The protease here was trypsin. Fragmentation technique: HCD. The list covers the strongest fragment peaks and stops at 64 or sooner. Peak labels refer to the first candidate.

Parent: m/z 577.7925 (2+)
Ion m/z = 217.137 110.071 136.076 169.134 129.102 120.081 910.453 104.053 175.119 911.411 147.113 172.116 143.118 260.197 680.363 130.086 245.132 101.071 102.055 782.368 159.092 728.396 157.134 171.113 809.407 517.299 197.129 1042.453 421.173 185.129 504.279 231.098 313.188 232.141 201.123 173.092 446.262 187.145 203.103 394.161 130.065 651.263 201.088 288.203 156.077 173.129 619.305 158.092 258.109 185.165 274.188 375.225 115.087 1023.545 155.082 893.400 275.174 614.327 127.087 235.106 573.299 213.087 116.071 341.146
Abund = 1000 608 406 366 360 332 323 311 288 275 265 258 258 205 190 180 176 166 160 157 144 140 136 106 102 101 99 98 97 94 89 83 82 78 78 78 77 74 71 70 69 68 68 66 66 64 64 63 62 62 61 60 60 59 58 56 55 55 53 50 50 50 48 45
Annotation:
147.113 y(1) +K
260.197 y(2) +I
375.225 y(3) +D
446.262 y(4) +A
517.299 y(5) +A
680.363 y(6) +Y
809.407 y(7) +E
910.453 y(8) +T
1023.545 y(9) +L
245.132 b(2) +ML
129.102 y(1)-H2O
130.086 y(1)-NH3
217.137 a(2)
258.109 internal AAD
394.161 internal TEY
421.173 internal YAAD
102.055 E immonium
104.053 M immonium
136.076 Y immonium
Candidate: MLTEYAADIK
Reliability: 0.99
Calculated mass: 1153.5689 Da
Mass error: +1.3 ppm
Share of listed intensity explained: 44%
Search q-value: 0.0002
Measured neutral mass: 1153.570 Da
Stretches of unproven order: none